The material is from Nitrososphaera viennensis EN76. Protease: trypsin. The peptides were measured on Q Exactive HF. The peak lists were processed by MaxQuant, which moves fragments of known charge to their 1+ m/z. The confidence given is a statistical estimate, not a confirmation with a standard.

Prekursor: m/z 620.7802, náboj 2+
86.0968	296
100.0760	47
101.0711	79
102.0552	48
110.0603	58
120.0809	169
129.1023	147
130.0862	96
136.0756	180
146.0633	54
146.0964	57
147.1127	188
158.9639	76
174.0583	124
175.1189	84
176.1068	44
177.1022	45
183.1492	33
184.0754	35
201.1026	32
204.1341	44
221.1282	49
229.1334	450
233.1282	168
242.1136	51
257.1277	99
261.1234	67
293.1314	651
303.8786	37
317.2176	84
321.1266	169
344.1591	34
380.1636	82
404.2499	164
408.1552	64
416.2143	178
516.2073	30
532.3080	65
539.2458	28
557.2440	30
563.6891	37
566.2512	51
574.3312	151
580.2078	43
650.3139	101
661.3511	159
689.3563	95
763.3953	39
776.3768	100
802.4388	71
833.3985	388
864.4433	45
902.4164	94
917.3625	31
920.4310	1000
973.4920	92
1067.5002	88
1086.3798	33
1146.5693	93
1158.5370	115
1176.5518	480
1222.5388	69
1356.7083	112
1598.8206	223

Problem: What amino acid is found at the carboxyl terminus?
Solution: The residue is lysine (K).

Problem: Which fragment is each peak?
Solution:
* 147.11 = y1 +K
* 317.22 = y3 +GI
* 404.25 = y4 +S
* 532.31 = y5 +Q
* 661.35 = y6 +E
* 776.38 = y7 +D
* 833.40 = y8 +G
* 920.43 = y9 +S
* 1067.50 = y10 +F
* 174.06 = b1 +(ac)-M
* 321.13 = b2 +F
* 408.16 = b3 +S
* 580.21 = b5 +GD
* 129.10 = y1-H2O
* 130.09 = y1-NH3
* 902.42 = y9-H2O
* 146.06 = a1
* 293.13 = a2
* 380.16 = a3
* 86.10 = L/I immonium
* 101.07 = Q immonium
* 102.06 = E immonium
* 120.08 = F immonium

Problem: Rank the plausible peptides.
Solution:
- (ac)-MFSGDEQSGIK | probable

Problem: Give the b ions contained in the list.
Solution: b1, b2, b3 and b5.

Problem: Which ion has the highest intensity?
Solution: Ion: y9. m/z: 920.4310. Corresponds to the last 9 residues (SGDEQSGIK), charge 1+.